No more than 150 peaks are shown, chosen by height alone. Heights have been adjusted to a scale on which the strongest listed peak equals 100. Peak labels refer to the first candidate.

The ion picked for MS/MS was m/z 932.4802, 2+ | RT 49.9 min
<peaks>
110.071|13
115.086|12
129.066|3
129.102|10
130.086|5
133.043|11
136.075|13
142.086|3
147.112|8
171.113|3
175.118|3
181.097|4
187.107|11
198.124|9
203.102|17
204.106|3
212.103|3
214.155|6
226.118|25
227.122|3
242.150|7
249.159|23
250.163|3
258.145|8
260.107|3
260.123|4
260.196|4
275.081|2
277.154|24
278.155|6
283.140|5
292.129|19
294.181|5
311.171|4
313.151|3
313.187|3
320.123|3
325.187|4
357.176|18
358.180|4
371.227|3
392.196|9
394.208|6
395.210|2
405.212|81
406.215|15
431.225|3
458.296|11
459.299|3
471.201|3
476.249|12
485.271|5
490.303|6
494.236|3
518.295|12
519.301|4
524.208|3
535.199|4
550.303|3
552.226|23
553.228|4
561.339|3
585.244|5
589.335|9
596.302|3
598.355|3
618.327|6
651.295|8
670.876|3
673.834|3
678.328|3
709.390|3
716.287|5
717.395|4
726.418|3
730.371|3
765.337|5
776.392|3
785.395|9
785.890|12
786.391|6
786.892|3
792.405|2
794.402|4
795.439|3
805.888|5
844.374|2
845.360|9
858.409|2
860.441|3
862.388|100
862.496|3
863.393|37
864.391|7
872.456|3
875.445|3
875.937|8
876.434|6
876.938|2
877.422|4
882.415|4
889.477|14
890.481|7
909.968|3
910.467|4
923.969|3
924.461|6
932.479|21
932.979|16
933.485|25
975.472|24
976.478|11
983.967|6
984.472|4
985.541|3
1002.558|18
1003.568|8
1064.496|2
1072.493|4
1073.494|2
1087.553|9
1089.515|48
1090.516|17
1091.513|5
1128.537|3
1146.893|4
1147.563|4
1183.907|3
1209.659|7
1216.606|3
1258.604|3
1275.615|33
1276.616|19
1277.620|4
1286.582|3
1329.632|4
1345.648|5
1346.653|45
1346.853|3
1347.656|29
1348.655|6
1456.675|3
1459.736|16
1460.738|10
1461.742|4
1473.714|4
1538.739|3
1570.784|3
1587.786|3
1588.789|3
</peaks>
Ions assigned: [(147.112, "y(1) +K"), (392.196, "y(3) +NM"), (552.226, "y(4) +C(+57.02)"), (651.295, "y(5) +V"), (765.337, "y(6) +N"), (862.388, "y(7) +P"), (975.472, "y(8) +L"), (1089.515, "y(9) +N"), (1275.615, "y(10) +K(+58.01)"), (1346.653, "y(11) +A"), (673.834, "y(11) 2+"), (1459.736, "y(12) +I"), (730.371, "y(12) 2+"), (1587.786, "y(13) +Q"), (794.402, "y(13) 2+"), (875.937, "y(14) 2+ +Y"), (277.154, "b(2) +IY"), (405.212, "b(3) +Q"), (518.295, "b(4) +I"), (589.335, "b(5) +A"), (889.477, "b(7) +K(+58.01)N"), (1002.558, "b(8) +L"), (129.102, "y(1)-H2O"), (130.086, "y(1)-NH3"), (535.199, "y(4)-NH3"), (845.360, "y(7)-NH3"), (1072.493, "y(9)-NH3"), (1329.632, "y(11)-NH3"), (785.890, "y(13)-NH3 2+"), (872.456, "b(7)-NH3"), (985.541, "b(8)-NH3"), (785.395, "b(13)-NH3 2+"), (249.159, "a(2)"), (490.303, "a(4)"), (561.339, "a(5)"), (923.969, "parent-NH3 2+"), (932.479, "parent 2+"), (212.103, "internal PN"), (214.155, "internal QI-CO"), (242.150, "internal QI"), (258.145, "internal AK(+58.01)"), (260.107, "internal VC(+57.02)"), (275.081, "internal C(+57.02)N"), (292.129, "internal YQ"), (311.171, "internal PNV"), (313.187, "internal QIA"), (325.187, "internal NLP"), (371.227, "internal IAK(+58.01)"), (471.201, "internal PNVC(+57.02)"), (476.249, "internal YQIA"), (485.271, "internal IAK(+58.01)N"), (585.244, "internal PNVC(+57.02)N"), (716.287, "internal PNVC(+57.02)NM"), (133.043, "immonium C(cam)"), (136.075, "immonium Y"), (250.163, "a(2) isotope"), (278.155, "b(2) isotope"), (406.215, "b(3) isotope"), (519.301, "b(4) isotope"), (553.228, "y(4) isotope"), (786.391, "y(13)-NH3 2+ isotope"), (786.892, "y(13)-NH3 2+ 2nd isotope"), (863.393, "y(7) isotope"), (864.391, "y(7) 2nd isotope"), (876.434, "y(14) 2+ isotope"), (876.938, "y(14) 2+ 2nd isotope"), (890.481, "b(7) isotope"), (932.979, "parent 2+ isotope"), (933.485, "parent 2+ 2nd isotope"), (976.478, "y(8) isotope"), (1003.568, "b(8) isotope"), (1073.494, "y(9)-NH3 isotope"), (1090.516, "y(9) isotope"), (1091.513, "y(9) 2nd isotope"), (1276.616, "y(10) isotope"), (1277.620, "y(10) 2nd isotope"), (1347.656, "y(11) isotope"), (1348.655, "y(11) 2nd isotope"), (1460.738, "y(12) isotope"), (1461.742, "y(12) 2nd isotope"), (1588.789, "y(13) isotope")]
Candidate: IYQIAK(+58.01)NLPNVC(+57.02)NMK 0.75

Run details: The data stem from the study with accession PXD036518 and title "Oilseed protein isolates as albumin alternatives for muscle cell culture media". The sample: organism: Brassica napus; material: rapeseed protein isolate; extract: alkaline extraction, acid precipitation, soluble at pH 7.2, ultrafiltration 3 kDa. Digestion: trypsin. Instrument: Orbitrap Exploris 480 (fragmentation by HCD).